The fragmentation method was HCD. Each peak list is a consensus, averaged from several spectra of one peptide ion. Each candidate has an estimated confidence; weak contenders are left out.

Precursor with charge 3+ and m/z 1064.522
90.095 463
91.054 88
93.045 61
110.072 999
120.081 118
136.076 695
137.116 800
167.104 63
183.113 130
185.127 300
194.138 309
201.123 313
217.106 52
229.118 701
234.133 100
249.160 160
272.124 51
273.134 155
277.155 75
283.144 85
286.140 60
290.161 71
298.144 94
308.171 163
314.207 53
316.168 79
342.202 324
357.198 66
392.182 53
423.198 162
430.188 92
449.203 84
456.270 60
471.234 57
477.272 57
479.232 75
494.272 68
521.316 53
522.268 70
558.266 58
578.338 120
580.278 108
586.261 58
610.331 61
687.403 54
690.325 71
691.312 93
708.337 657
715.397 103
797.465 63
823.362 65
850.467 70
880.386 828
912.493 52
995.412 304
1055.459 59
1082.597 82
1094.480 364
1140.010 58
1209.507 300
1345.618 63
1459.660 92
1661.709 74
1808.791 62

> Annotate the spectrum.
  110.07 imm H
  120.08 imm F
  136.08 imm Y
  185.13 y1
  194.14 int GK[+8.0142]
  201.12 a2
  229.12 b2
  249.16 int LY-CO
  272.12 int VDG
  277.16 int LY
  286.14 int DGL
  308.17 int GLH
  314.21 a3
  316.17 y2
  342.20 b3
  357.20 int YGK[+8.0142]
  392.18 int DLY
  423.20 int DGLH
  449.20 int DLYG
  456.27 int YGK[+8.0142]V
  471.23 int GLHY
  479.23 y3
  580.28 y4
  610.33 b11 2+
  690.33 y5-H2O
  691.31 y5-NH3
  708.34 y5
  797.47 b7
  823.36 y6
  880.39 y7
  912.49 b8
  995.41 y8
  1082.60 b10
  1094.48 y9

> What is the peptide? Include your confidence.
LDLYGK[+8.0142]VDGLHYFSDDK[+36.0757]SVDGDQTYMR[+10.0083]
Reliability: very high

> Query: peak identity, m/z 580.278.
m/z 580.278 is labelled y4, which refers to the last 4 residues (TYMR), charge 1+.

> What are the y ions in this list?
y1, y2, y3, y4, y5, y6, y7, y8 and y9.

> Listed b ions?
b2, b3, b7, b8, b10 and b11.